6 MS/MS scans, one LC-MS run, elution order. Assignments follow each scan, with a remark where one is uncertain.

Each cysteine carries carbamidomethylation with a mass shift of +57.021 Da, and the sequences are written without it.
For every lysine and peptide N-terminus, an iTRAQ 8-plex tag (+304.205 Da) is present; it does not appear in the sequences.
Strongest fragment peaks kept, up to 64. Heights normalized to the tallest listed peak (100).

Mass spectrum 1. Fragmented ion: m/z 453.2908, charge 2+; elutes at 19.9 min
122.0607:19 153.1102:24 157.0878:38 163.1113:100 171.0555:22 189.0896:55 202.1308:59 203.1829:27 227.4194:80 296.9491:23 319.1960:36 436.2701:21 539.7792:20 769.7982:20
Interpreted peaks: none made
Plausible peptides: no confident match

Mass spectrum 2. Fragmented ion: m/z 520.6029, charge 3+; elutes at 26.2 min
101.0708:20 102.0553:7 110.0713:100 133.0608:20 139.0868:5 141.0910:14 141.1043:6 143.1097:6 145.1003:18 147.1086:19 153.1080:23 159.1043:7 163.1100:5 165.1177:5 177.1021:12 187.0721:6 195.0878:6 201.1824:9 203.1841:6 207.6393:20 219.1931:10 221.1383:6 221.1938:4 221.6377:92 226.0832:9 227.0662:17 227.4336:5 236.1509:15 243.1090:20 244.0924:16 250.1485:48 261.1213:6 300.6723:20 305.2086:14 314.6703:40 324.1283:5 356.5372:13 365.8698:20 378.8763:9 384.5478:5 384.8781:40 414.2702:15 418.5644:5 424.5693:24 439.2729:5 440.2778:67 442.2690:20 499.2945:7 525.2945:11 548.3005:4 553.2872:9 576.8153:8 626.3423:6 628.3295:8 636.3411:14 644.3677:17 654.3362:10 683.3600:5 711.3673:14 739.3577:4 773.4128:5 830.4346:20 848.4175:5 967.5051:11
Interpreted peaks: none made
Plausible peptides: no confident match

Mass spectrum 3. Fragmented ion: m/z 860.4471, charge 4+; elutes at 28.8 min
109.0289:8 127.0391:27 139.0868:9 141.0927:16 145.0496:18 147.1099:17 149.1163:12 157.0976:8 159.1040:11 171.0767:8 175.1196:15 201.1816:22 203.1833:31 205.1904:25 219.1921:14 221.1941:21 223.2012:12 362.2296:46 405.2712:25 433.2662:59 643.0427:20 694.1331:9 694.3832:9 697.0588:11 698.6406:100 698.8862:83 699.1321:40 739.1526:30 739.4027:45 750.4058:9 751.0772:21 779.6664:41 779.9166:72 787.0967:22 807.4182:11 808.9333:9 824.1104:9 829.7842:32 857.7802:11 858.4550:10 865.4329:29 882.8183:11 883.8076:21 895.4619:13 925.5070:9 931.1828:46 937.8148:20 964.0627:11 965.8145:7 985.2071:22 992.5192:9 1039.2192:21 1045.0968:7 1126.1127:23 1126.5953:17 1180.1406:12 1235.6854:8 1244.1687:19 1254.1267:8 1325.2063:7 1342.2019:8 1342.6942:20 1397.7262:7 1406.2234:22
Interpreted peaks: none made
Plausible peptides: unidentified

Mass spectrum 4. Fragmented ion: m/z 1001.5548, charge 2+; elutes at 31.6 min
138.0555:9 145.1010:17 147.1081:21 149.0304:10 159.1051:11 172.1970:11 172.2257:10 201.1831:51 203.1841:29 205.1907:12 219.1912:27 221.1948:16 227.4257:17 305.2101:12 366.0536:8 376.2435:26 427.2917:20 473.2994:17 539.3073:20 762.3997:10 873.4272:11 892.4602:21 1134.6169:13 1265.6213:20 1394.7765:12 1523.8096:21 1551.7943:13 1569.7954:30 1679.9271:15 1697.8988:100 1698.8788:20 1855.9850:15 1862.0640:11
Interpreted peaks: none made
Plausible peptides: none found

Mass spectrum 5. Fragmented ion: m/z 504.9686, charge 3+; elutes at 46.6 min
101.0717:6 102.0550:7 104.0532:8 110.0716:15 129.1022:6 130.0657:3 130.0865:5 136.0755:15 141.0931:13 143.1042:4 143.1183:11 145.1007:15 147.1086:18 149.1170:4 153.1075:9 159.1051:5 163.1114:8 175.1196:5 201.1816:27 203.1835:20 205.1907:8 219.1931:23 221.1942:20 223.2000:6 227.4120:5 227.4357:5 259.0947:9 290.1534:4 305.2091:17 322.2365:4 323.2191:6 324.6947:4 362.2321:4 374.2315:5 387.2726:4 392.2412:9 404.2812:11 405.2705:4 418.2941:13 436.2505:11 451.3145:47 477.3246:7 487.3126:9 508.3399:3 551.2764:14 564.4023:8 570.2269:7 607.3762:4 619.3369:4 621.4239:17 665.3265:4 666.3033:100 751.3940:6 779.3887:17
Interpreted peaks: 451.31 is y1 | 564.40 is y2 | 621.42 is y3 | 436.25 is b1 | 551.28 is b2 | 666.30 is b3 | 779.39 is b4 | 751.39 is a4 | 104.05 is imm M | 305.21 is intact tag
Plausible peptides:
- MDDIIGIK [fairly confident, 95%]
Theoretical neutral mass: 1511.8843 Da; Order not shown by the fragments: none

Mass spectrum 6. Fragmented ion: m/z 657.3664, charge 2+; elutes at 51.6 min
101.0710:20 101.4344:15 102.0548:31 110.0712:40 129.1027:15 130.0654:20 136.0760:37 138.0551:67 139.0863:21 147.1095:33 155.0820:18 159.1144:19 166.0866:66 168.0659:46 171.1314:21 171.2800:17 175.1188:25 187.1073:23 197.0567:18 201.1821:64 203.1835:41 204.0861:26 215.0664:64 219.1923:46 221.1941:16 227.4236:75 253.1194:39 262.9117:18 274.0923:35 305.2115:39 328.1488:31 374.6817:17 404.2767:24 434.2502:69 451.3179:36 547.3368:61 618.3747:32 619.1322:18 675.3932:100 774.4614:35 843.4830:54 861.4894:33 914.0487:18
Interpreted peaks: none made
Plausible peptides: none found

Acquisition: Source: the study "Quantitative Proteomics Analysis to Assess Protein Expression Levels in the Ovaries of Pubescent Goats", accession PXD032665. Sample organism: Capra hircus. Digestion was done with trypsin. Spectrometer: Q Exactive HF.